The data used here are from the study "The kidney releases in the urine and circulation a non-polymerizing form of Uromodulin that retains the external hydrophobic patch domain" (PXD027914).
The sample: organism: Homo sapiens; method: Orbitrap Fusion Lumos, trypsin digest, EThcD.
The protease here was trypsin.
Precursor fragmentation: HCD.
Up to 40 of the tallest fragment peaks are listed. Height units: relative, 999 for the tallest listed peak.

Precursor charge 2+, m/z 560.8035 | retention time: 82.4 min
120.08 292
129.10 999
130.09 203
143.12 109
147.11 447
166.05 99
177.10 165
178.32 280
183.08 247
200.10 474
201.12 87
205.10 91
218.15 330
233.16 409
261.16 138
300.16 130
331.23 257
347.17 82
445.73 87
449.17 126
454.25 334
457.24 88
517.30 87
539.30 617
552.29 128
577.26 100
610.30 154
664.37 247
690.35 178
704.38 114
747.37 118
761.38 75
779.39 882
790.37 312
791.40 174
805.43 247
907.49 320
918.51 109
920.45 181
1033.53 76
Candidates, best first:
* (carb)-GLKDFADIAK | probable
PTMs: carbamylation on the N-terminus | Chemical formula: C50H81N13O16 | Monoisotopic mass: 1119.5924 Da | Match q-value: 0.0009 | Measured neutral mass: 1119.592 Da | Residues the ladder does not order: G1-L2, A6-D7
Fragment assignments: y1-H2O 129.10; y7 779.39; y1 147.11; y8^2+ 454.25; y2 218.15; y8 907.49; b7 790.37; immonium F 120.08; y3 331.23; y6 664.37; y1-NH3 130.09; int ADI 300.16; precursor-NH3^2+ 552.29; int DFAD 449.17; b4 457.24; y2-NH3 201.12; y5 517.30; y8-NH3^2+ 445.73; y7-H2O 761.38